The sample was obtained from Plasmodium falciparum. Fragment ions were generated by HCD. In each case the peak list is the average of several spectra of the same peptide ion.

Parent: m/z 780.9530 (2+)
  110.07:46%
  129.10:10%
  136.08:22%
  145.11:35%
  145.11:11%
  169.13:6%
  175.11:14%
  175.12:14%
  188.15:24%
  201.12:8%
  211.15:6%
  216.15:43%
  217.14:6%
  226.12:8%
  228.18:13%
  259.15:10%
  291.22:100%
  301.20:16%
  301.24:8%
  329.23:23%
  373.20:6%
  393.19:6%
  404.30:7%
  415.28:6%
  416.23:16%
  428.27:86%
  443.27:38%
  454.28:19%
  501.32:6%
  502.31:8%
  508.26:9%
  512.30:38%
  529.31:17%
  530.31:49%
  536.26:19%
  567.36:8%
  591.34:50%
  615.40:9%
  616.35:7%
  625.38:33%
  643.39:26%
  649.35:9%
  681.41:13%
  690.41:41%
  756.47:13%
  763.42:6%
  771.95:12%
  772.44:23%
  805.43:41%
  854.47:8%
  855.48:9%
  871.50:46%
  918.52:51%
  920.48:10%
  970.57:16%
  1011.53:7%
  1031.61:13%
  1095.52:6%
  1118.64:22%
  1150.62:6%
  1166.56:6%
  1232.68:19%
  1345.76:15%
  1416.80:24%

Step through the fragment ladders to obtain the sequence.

The neutral mass is 1559.891 Da for the 2+ precursor at m/z 780.9530.

The y series goes from the C-terminus, and its starting value is water plus a proton (19.018):
y1 291.22: +272.20 = K(+144.10)
y2 428.27: +137.05 = H
y3 591.34: +163.07 = Y
y4 690.41: +99.07 = V
y5 805.43: +115.02 = D
y6 918.52: +113.09 = L/I
y7 1031.61: +113.09 = L/I
y8 1118.64: +87.03 = S
y9 1232.68: +114.04 = N
y10 1345.76: +113.08 = L/I
Last y -> MH+ (whole peptide): 215.14 = A with the terminal +144.10

The b-ion series, read from the N-terminus, with a start of 1.007 (one proton):
b1 216.15: +215.14 = A with the terminal +144.10
b2 329.23: +113.08 = L/I
b3 443.27: +114.04 = N
b4 530.31: +87.04 = S
b5 643.39: +113.08 = L/I
b6 756.47: +113.08 = L/I
b7 871.50: +115.03 = D
b8 970.57: +99.07 = V
From the last b ion up to MH+ less water: 572.32 = a gap (residues unknown)

Spectrum assigned to [iTRAQ4plex]-ALNSIIDVYHK[iTRAQ4plex] (calc. 1559.892 Da). The ladders do not distinguish L from I.

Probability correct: 99%
Fragment ions: 291.22 -> y1 | 428.27 -> y2 | 591.34 -> y3 | 690.41 -> y4 | 805.43 -> y5 | 918.52 -> y6 | 1031.61 -> y7 | 1118.64 -> y8 | 1232.68 -> y9 | 1345.76 -> y10 | 216.15 -> b1 | 329.23 -> b2 | 443.27 -> b3 | 530.31 -> b4 | 643.39 -> b5 | 756.47 -> b6 | 871.50 -> b7 | 970.57 -> b8 | 512.30 -> b4-H2O | 625.38 -> b5-H2O | 854.47 -> b7-NH3 | 188.15 -> a1 | 301.24 -> a2 | 415.28 -> a3 | 502.31 -> a4 | 615.40 -> a5 | 771.95 -> parent-H2O++ | 772.44 -> parent-NH3++ | 201.12 -> internal SI | 110.07 -> immonium H | 136.08 -> immonium Y | 145.11 -> cleaved tag